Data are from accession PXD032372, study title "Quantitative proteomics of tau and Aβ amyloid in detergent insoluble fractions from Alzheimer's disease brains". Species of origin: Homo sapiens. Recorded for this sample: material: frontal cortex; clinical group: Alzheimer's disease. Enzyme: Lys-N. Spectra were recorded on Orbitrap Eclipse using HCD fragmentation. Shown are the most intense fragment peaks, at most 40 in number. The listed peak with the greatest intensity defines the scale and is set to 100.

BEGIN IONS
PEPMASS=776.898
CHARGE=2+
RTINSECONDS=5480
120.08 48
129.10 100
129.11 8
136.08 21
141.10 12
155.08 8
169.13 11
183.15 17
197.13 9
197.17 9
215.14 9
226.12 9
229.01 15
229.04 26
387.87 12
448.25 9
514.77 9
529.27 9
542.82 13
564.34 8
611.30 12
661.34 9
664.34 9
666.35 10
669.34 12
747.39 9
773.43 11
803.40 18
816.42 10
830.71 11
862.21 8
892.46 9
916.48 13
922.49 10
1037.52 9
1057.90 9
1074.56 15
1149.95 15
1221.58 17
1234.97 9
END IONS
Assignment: KTFAPEEISAM[Oxidation]VLT
Confidence: 90%
PTMs: oxidation on M11
Calculated monoisotopic mass: 1551.7854 Da
Intensity explained: 25%
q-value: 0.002
Precursor neutral mass: 1551.781 Da
Annotated peaks: 448.25 = b4, 803.40 = b7, 916.48 = b8, 1074.56 = b10, 1221.58 = b11, 611.30 = b11^2, 215.14 = y2-H2O, 529.27 = b10-NH3^2, 120.08 = immonium F